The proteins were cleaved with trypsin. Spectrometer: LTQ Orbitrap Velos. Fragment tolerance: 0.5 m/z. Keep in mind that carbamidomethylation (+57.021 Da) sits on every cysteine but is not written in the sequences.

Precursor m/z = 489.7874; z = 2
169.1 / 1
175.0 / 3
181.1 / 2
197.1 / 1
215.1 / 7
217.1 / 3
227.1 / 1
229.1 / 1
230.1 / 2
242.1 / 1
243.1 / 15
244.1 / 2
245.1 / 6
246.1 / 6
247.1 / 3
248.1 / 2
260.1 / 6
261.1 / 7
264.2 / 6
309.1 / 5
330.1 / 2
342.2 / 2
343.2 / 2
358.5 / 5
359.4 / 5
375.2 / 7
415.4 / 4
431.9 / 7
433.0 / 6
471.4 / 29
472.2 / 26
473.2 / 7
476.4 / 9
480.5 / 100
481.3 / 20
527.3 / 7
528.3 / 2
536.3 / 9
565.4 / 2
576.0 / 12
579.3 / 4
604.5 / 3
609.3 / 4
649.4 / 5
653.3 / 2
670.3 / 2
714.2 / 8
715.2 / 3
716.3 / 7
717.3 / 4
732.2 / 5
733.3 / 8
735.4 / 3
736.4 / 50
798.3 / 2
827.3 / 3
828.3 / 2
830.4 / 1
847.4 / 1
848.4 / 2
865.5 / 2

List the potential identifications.
LESLNIQR[Label:13C(6)]
Confidence: 99%

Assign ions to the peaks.
181.1 y1+; 215.1 a2+; 243.1 b2+; 309.1 y2+; 330.1 b3+; 480.5 prec-H2O++; 536.3 y4+; 649.4 y5+; 653.3 b6-NH3+; 670.3 b6+; 736.4 y6+; 865.5 y7+

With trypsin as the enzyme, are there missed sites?
The peptide contains none.

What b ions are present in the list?
b2, b3 and b6.

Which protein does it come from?
Eukaryotic translation initiation factor 3 subunit A (EIF3A, Q14152), residues 582 to 589.

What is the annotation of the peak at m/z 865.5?
Peak at m/z 865.5, assigned y7+: the last 7 residues (ESLNIQR), charge 1+.